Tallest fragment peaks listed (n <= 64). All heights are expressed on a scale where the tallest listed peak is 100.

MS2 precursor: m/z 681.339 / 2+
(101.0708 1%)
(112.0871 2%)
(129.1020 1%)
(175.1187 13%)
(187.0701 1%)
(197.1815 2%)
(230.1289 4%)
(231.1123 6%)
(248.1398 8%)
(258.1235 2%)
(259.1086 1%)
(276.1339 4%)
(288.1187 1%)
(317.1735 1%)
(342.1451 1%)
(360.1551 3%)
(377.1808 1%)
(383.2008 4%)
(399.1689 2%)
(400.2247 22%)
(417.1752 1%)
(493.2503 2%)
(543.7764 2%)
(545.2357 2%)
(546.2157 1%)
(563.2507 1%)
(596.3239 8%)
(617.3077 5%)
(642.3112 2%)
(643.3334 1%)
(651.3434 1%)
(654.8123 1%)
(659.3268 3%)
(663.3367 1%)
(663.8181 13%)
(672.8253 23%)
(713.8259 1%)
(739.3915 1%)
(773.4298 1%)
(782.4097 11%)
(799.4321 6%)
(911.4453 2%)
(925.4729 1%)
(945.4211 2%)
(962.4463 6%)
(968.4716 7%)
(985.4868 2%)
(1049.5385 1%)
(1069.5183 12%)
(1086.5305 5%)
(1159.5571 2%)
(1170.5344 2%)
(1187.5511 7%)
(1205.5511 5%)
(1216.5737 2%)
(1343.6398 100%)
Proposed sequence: QFTGEWGRPQR
Assignment confidence: confident, 99%
Mods: none
Theoretical neutral mass: 1360.6636 Da
Matched intensity: 54%
Protein match: Glucoamylase (SMACR_06215, A0A8S8ZMJ2)
Position in protein: 187-197
Fragment matches: 101.0708: a1, 112.0871: imm(R-NH3), 175.1187: y1, 187.0701: internal GE, 248.1398: a2, 258.1235: b2-H2O, 259.1086: b2-NH3, 276.1339: b2, 288.1187: internal TGE, 360.1551: b3-NH3, 377.1808: b3, 383.2008: y3-NH3, 400.2247: y3, 417.1752: b4-NH3, 493.2503: y8 2+, 543.7764: y9 2+, 545.2357: b5-H2O, 546.2157: b5-NH3, 563.2507: b5, 596.3239: y5-NH3, 617.3077: y10 2+, 672.8253: precursor-NH3 2+, 782.4097: y6-NH3, 799.4321: y6, 911.4453: y7-NH3, 945.4211: b8-NH3, 962.4463: b8, 968.4716: y8-NH3, 985.4868: y8, 1069.5183: y9-NH3, 1086.5305: y9, 1159.5571: a10, 1170.5344: b10-NH3, 1187.5511: b10, 1216.5737: y10-NH3

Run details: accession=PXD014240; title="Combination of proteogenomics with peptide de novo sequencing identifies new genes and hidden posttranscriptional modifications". The origin of the sample is Sordaria macrospora. Sample conditions: strain: R19027 (wild type); genotype: wild type; genome: PRJNA391581; material: mycelium; time: 7 days; medium: BMM liquid medium; method: trypsin digestion, pH 8. Digest: trypsin.